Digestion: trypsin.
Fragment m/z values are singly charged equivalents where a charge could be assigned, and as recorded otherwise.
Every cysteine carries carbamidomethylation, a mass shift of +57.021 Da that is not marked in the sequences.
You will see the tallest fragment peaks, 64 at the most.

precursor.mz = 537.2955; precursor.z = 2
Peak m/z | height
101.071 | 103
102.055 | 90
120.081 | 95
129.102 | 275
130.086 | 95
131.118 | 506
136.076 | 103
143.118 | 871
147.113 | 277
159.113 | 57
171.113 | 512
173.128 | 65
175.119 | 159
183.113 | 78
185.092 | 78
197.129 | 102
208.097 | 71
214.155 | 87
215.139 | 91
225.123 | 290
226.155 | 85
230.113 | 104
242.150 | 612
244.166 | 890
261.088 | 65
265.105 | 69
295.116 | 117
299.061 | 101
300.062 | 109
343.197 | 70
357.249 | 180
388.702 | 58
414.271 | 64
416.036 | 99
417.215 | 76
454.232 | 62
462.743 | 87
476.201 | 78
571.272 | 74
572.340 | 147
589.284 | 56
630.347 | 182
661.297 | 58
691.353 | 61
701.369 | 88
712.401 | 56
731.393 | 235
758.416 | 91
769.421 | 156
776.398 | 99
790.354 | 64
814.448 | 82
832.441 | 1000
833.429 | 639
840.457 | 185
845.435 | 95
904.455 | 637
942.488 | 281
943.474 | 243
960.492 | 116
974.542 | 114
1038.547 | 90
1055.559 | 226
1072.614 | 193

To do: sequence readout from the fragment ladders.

For the precursor at m/z 537.2955 in charge state 2+, the neutral mass is 1072.576 Da.

y ladder (C-terminus first), start = water + proton (19.018):
y1 147.113: +128.095 = K
y2 244.166: +97.053 = P
y3 357.249: +113.083 = L/I
y? 630.347: +273.098 = possibly C(+57.02) + L/I, or S + W
y? 731.393: +101.046 = T
y? 832.441: +101.048 = T
y? 960.492: +128.051 = Q
Intact peptide (MH+) less the final y ion: 113.09 = L/I

Stepping through the b ions from the N-terminus, beginning from a proton (1.007):
b2 242.150: +241.143 = possibly L/I + Q
b3 343.197: +101.047 = T

Together the steps give LQTT<gap 273.098>LPK, with each open stretch written as its mass. L = Leu or Ile.

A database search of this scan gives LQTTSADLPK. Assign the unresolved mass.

- SAD: calculated 273.096, observed 273.098
Whole peptide: calculated 1072.576 Da, measured 1072.576.

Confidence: 99%
Peaks accounted for:
| m/z | ion |
|---|---|
| 832.441 | y8 |
| 244.166 | y2 |
| 242.150 | b2 |
| 225.123 | b2-NH3 |
| 942.488 | y9-H2O |
| 147.113 | y1 |
| 129.102 | y1-H2O |
| 943.474 | y9-NH3 |
| 731.393 | y7 |
| 630.347 | y6 |
| 357.249 | y3 |
| 960.492 | y9 |
| 101.071 | imm Q |
| 130.086 | y1-NH3 |
| 214.155 | a2 |
| 226.155 | y2-H2O |
| 343.197 | b3 |